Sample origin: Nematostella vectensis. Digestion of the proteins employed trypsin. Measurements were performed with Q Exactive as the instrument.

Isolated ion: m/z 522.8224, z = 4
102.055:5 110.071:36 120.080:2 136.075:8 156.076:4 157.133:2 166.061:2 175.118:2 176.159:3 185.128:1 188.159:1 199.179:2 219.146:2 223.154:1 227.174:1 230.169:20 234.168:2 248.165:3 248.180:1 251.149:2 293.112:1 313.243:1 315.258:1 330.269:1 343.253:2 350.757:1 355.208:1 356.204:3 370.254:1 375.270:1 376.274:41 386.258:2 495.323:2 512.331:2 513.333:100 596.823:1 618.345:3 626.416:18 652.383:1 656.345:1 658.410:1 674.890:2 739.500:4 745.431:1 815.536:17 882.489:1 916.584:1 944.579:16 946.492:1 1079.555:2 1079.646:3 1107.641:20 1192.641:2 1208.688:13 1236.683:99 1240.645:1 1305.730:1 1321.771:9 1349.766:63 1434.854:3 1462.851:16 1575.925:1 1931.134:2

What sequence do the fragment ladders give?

Converting the precursor at m/z 522.8224 (4+) to neutral mass gives 2087.260 Da.

y ladder, read from the C-terminal end, beginning with water plus a proton (19.018):
y1 376.274: +357.256 = K(+229.16)
y2 513.333: +137.059 = H
y3 626.416: +113.083 = L/I
y4 739.500: +113.084 = L/I
Difference between MH+ and the last y ion: 1348.77 = residues not identified by this step

Start at 1.007 (a proton) and follow the b series from the N-terminus:
b1 343.253: +342.246 = L/I with the terminal +229.16
b3 815.536: +472.283 = maybe D + K(+229.16); order not shown
b4 944.579: +129.043 = E
b5 1107.641: +163.062 = Y
b6 1236.683: +129.042 = E
b7 1349.766: +113.083 = L/I
b8 1462.851: +113.085 = L/I
b9 1575.925: +113.074 = L/I
Delta (MH+ - H2O - last b): 494.33 = maybe H + K(+229.16); order not shown

Result: (tmt)-L<gap 472.283>EYELLLHK(tmt), incomplete where a mass is shown. L = Leu or Ile.

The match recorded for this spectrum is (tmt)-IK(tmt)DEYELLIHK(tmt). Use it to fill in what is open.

472.283 Da is K(tmt)D, whose residues add up to 472.285.
Its calculated mass is 2087.260 Da, and the precursor gives 2087.260.

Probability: 0.99
Matched peaks:
102.06	imm. E
110.07	imm. H
136.08	imm. Y
199.18	int LL-CO
223.15	int IH-CO
227.17	int LL
230.17	tag ion
251.15	int IH
293.11	int EY
315.26	a1
343.25	b1
350.76	b2++
370.25	y4++
376.27	y1
495.32	y2-H2O
513.33	y2
626.42	y3
739.50	y4
815.54	b3
916.58	a4
944.58	b4
1079.65	a5
1107.64	b5
1208.69	a6
1236.68	b6
1321.77	a7
1349.77	b7
1434.85	a8
1462.85	b8
1575.93	b9